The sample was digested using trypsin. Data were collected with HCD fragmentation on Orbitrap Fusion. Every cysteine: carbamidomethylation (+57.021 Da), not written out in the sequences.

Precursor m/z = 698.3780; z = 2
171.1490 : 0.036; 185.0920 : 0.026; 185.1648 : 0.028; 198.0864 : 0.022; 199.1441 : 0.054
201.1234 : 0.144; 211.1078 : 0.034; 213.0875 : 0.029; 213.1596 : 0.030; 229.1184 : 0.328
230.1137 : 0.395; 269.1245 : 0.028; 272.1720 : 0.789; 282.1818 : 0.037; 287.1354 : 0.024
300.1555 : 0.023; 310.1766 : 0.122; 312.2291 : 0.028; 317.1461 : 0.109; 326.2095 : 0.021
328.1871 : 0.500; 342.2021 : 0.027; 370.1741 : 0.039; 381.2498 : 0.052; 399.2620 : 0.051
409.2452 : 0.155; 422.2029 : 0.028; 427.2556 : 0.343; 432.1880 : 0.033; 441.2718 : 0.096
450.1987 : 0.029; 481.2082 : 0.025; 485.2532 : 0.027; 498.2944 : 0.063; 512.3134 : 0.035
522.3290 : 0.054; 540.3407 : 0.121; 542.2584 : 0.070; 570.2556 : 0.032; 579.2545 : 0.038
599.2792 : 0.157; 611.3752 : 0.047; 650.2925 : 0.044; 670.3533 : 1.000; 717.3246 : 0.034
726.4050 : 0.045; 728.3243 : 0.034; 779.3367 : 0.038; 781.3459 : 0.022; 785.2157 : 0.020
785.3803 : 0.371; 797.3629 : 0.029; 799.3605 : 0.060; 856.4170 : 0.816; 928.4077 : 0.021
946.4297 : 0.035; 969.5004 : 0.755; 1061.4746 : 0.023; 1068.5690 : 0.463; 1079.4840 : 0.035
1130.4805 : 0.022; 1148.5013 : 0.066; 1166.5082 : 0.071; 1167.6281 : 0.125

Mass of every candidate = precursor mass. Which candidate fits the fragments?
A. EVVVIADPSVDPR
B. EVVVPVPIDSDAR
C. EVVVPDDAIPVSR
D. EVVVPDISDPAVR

(A)

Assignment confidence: 99%
What each peak is: 670.3533 y6 | 856.4170 y8 | 272.1720 y2 | 969.5004 y9 | 328.1871 b3 | 1068.5690 y10 | 785.3803 y7 | 427.2556 b4 | 229.1184 b2 | 409.2452 b4-H2O | 201.1234 a2 | 1167.6281 y11 | 310.1766 b3-H2O | 540.3407 b5 | 199.1441 VV internal | 522.3290 b5-H2O | 399.2620 a4 | 611.3752 b6 | 726.4050 b7 | 370.1741 y3-NH3 | 171.1490 VV-CO internal | 211.1078 b2-H2O | 213.1596 VI internal | 213.0875 DP internal | 312.2291 VVI internal | 185.1648 VI-CO internal | 485.2532 y9^2 | 185.0920 PS internal | 300.1555 IAD internal